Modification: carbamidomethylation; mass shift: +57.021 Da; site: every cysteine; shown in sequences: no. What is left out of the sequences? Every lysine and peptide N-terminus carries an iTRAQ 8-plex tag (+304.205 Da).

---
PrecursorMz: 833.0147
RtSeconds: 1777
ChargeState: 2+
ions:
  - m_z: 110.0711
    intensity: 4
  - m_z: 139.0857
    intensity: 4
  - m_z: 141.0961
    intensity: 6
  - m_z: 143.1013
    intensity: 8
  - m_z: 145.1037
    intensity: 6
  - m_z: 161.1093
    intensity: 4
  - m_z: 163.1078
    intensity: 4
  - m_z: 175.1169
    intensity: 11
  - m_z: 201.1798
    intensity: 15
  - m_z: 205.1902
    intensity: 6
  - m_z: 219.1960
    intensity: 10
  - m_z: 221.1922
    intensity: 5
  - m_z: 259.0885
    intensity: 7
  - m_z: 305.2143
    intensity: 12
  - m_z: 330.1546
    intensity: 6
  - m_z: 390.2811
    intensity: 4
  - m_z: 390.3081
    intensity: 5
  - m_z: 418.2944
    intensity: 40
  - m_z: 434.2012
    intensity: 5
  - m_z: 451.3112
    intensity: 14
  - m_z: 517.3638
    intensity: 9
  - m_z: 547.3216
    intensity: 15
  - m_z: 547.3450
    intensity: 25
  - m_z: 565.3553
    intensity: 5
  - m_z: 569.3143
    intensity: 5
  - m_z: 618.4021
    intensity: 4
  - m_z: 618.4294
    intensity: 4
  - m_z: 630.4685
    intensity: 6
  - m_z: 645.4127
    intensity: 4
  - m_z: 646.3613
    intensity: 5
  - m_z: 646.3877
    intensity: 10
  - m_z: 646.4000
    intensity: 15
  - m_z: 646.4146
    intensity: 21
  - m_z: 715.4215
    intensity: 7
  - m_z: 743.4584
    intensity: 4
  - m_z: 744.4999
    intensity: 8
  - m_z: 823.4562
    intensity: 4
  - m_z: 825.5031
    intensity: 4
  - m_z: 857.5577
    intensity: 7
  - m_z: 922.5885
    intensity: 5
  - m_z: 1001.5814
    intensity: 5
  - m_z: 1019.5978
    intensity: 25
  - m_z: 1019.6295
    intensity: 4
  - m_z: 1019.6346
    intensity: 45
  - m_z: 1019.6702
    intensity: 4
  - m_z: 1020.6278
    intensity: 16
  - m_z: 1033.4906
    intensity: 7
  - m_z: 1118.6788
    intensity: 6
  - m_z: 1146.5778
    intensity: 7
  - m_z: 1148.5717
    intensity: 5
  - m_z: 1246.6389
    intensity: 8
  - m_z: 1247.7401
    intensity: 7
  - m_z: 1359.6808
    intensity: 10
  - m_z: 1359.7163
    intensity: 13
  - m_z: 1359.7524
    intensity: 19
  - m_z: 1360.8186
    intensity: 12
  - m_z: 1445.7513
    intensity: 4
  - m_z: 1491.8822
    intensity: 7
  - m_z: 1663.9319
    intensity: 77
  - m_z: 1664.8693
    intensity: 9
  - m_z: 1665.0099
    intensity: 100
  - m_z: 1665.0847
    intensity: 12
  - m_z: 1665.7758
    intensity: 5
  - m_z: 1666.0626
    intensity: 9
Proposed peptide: IEVPPFINK
Estimated probability: 99%
Mods: only the fixed ones; Calculated monoisotopic mass: 1664.0123 Da; Cleavages seen: 7 of 8; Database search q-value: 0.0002; From protein: Metalloenzyme domain-containing protein (Ahy_A04g017392, A0A445DAY3); Location: 243-251; Neutral mass: 1664.015 Da; Order not fixed by the main ion series: F6-I7
Peaks accounted for: a1 = 390.3081, b1 = 418.2944, y1 = 451.3112, b2 = 547.3450, y2 = 565.3553, a3 = 618.4021, b3 = 646.4146, b4 = 743.4584, y4 = 825.5031, y6 = 1019.6295, y7 = 1118.6788, y8 = 1247.7401, p = 1665.0099

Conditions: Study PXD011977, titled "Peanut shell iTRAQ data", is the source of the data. Material from Arachis hypogaea was analysed. Sample conditions: run type: fraction series; material: shell; extract: high-pH reversed-phase peptide fraction; itraq channels: mixed treatment conditions. The protease here was trypsin. The mass spectrometer was TripleTOF 5600.